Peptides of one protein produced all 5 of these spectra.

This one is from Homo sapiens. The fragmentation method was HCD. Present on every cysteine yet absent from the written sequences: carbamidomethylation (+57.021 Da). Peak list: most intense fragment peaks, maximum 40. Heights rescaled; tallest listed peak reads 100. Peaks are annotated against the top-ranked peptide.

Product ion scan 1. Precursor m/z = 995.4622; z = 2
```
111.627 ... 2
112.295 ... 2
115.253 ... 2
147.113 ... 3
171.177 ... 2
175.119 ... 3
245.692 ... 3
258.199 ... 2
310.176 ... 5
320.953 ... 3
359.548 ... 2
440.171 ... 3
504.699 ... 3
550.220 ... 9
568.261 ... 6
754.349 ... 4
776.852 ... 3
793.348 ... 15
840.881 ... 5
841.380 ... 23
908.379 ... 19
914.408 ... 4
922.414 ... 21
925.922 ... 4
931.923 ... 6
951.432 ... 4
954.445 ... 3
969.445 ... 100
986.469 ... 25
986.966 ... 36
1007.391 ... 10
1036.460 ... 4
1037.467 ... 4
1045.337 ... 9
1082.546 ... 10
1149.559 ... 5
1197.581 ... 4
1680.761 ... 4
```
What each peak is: 147.113 y1 +K; 310.176 y2 +Y; 568.261 y4 +EE; 754.349 y5 +W; 841.380 y6 +S; 954.445 y7 +I; 1082.546 y8 +K; 1197.581 y9 +D; 550.220 b4; 793.348 b6 +KD; 908.379 b7 +D; 1036.460 b8 +K; 1149.559 b9 +I; 1680.761 b13; 840.881 b13²⁺; 922.414 b14²⁺ +Y; 986.469 prec-H2O²⁺; 986.966 prec-NH3²⁺; 1037.467 b8 iso1
Suggested sequence: YDRDKDDKISWEEYK [very strong, 99%]

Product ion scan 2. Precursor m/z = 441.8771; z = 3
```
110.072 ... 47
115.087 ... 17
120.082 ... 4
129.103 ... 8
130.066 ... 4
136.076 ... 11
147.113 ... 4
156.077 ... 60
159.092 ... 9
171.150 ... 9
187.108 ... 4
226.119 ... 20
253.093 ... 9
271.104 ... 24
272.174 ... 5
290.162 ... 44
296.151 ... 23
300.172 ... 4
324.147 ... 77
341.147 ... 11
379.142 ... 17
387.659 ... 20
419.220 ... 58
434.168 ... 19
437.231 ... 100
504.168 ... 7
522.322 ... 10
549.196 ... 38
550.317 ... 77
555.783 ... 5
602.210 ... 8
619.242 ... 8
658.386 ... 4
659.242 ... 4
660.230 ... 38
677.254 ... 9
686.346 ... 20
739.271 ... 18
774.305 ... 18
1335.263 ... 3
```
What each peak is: 156.077 y1 +H; 271.104 y2 +D; 434.168 y3 +Y; 549.196 y4 +D; 677.254 y5 +Q; 774.305 y6 +P; 387.659 y6²⁺; 324.147 b2 +HW; 437.231 b3 +I; 550.317 b4 +L; 253.093 y2-H2O; 659.242 y5-H2O; 660.230 y5-NH3; 379.142 y6-NH3²⁺; 419.220 b3-H2O; 296.151 a2; 522.322 a4; 226.119 int(PQ); 272.174 int(WI-CO); 300.172 int(WI); 341.147 int(PQD); 619.242 int(PQDYD); 110.072 Imm-H; 136.076 Imm-Y; 159.092 Imm-W
Suggested sequence: HWILPQDYDH [very strong, 99%]

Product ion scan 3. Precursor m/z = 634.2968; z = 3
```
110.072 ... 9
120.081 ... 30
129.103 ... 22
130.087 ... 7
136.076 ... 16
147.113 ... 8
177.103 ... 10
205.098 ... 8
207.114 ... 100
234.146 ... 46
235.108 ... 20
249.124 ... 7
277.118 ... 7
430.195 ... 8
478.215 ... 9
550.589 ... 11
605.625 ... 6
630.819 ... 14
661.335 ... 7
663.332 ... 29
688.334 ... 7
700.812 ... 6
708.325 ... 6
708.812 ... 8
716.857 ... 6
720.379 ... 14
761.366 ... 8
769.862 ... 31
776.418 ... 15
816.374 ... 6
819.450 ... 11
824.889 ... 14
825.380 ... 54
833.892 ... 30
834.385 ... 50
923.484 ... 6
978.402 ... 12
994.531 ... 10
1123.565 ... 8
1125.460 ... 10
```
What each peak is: 147.113 y1 +K; 234.146 y2 +S; 478.215 y4 +ED; 663.332 y6 +GK; 776.418 y7 +L; 923.484 y8 +F; 994.531 y9 +A; 1123.565 y10 +E; 630.819 y11²⁺ +H; 688.334 y12²⁺ +D; 769.862 y13²⁺ +Y; 833.892 y14²⁺ +Q; 235.108 b2 +SF; 978.402 b8; 1125.460 b9 +F; 834.385 b14²⁺; 129.103 y1-H2O; 130.087 y1-NH3; 824.889 y14-H2O²⁺; 207.114 a2; 430.195 int(GKED); 110.072 Imm-H; 120.081 Imm-F; 136.076 Imm-Y
Suggested sequence: SFQYDHEAFLGKEDSK [very strong, 99%]

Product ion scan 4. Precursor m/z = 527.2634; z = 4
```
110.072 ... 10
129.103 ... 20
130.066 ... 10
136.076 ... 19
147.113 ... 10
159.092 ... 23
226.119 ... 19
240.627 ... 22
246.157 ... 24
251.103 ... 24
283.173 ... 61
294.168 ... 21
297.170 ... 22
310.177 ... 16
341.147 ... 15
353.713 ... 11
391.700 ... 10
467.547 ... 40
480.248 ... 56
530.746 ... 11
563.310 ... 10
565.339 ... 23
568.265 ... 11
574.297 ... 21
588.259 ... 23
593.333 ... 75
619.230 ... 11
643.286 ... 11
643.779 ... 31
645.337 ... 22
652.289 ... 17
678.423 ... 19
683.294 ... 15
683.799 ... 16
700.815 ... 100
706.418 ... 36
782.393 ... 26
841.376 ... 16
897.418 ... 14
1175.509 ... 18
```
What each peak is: 246.157 y2 +AR; 574.297 y5 +QAE; 645.337 y6 +A; 782.393 y7 +H; 391.700 y7²⁺; 897.418 y8 +D; 530.746 y9²⁺ +Y; 1175.509 y10 +D; 588.259 y10²⁺; 652.289 y11²⁺ +Q; 700.815 y12²⁺ +P; 467.547 y12³⁺; 294.168 b2 +RH; 480.248 b3 +W; 240.627 b3²⁺; 593.333 b4 +I; 297.170 b4²⁺; 706.418 b5 +L; 353.713 b5²⁺; 643.286 y11-H2O²⁺; 643.779 y11-NH3²⁺; 565.339 a4; 678.423 a5; 226.119 int(PQ); 341.147 int(PQD); 110.072 Imm-H; 136.076 Imm-Y; 159.092 Imm-W
Suggested sequence: RHWILPQDYDHAQAEAR [very strong, 99%]

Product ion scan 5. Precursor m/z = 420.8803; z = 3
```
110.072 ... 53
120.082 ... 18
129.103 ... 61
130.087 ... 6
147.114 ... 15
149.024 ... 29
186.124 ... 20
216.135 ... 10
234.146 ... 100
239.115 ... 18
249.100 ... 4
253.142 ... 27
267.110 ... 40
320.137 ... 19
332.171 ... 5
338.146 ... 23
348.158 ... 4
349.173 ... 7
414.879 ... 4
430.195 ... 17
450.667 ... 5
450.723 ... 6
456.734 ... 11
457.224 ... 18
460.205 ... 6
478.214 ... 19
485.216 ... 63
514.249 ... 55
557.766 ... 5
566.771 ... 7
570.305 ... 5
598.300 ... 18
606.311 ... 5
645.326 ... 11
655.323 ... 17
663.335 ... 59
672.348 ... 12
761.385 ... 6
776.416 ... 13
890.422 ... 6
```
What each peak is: 147.114 y1 +K; 234.146 y2 +S; 349.173 y3 +D; 478.214 y4 +E; 606.311 y5 +K; 663.335 y6 +G; 332.171 y6²⁺; 776.416 y7 +L; 267.110 b2 +HE; 338.146 b3 +A; 485.216 b4 +F; 598.300 b5 +L; 655.323 b6 +G; 456.734 b8²⁺ +KE; 514.249 b9²⁺ +D; 557.766 b10²⁺ +S; 129.103 y1-H2O; 130.087 y1-NH3; 216.135 y2-H2O; 460.205 y4-H2O; 645.326 y6-H2O; 249.100 b2-H2O; 320.137 b3-H2O; 239.115 a2; 457.224 a4; 570.305 a5; 414.879 prec-H2O³⁺; 186.124 int(GK); 348.158 int(EAF); 430.195 int(GKED); 110.072 Imm-H; 120.082 Imm-F
Suggested sequence: HEAFLGKEDSK [very strong, 99%]

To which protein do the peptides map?
Reticulocalbin-1 (RCN1, Q15293).

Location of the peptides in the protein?
SFQYDHEAFLGKEDSK (55-70), HEAFLGKEDSK (60-70), YDRDKDDKISWEEYK (127-141), RHWILPQDYDHAQAEAR (270-286), HWILPQDYDH (271-280).

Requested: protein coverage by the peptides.
Residue count: 48 covered of 331 total (15%).